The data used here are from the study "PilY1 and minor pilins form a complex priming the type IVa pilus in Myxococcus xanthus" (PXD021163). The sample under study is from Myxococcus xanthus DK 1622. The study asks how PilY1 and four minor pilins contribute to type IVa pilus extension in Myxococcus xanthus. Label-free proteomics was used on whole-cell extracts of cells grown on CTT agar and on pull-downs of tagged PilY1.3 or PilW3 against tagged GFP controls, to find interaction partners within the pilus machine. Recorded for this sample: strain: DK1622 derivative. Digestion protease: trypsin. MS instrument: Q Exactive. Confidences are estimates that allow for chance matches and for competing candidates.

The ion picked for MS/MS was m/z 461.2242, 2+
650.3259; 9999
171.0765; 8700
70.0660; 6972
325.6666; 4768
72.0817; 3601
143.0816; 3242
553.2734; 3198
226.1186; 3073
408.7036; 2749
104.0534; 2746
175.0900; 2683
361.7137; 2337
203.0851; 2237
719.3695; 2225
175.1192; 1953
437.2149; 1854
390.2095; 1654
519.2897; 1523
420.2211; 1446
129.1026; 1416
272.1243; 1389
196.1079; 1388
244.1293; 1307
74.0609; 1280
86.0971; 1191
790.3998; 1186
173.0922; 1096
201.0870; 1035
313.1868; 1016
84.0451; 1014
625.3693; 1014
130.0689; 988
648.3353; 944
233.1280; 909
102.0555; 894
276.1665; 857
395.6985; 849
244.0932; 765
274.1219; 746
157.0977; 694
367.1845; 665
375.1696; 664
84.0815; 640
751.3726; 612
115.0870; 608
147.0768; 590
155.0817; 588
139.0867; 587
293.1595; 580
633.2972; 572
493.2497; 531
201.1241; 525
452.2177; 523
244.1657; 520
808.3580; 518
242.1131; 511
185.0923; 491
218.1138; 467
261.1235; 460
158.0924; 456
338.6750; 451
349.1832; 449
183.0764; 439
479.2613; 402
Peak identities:
175.1192: y1
349.1832: y3
420.2211: y4
519.2897: y5
648.3353: y6
719.3695: y7
790.3998: y8
203.0851: b2
274.1219: b3
158.0924: y1-NH3
175.0900: a2
452.2177: precursor-H2O²⁺
272.1243: int. AAE
72.0817: V immonium
84.0451: E-H2O immonium
102.0555: E immonium
104.0534: M immonium
Ranked matches:
  MAAEVASSR | probable